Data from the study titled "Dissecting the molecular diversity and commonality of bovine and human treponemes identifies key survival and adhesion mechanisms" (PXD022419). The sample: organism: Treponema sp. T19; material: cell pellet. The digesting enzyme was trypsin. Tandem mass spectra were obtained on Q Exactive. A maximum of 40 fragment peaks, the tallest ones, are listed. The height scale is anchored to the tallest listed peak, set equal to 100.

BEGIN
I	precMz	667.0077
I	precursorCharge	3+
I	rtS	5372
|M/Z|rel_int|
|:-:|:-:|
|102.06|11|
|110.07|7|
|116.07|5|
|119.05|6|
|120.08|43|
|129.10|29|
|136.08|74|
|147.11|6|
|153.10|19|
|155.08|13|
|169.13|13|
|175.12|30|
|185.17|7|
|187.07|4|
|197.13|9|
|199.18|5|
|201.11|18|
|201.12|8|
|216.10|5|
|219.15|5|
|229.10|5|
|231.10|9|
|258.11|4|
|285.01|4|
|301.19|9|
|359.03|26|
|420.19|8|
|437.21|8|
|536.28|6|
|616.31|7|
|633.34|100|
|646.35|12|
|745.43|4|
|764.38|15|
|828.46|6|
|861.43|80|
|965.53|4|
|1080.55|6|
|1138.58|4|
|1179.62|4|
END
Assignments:
175.12 y(1)+ +R
437.21 y(3)+ +FD
536.28 y(4)+ +V
633.34 y(5)+ +P
764.38 y(6)+ +M
861.43 y(7)+ +P
646.35 b(6)+
745.43 b(7)+ +V
1138.58 b(10)+ +TEY
420.19 y(3)-NH3+
616.31 y(5)-NH3+
828.46 b(8)-H2O+
169.13 internal-PV-CO
187.07 internal-GE
197.13 internal-PV
201.11 internal-PM-CO
201.12 internal-VT
229.10 internal-PM
231.10 internal-TE
258.11 internal-GEA
102.06 immonium E
120.08 immonium F
136.08 immonium Y
Best hit: LKGEAFVTEYPMPVFDR - 0.99
Calculated monoisotopic mass: 1997.9921 Da | Mass error: +4.6 ppm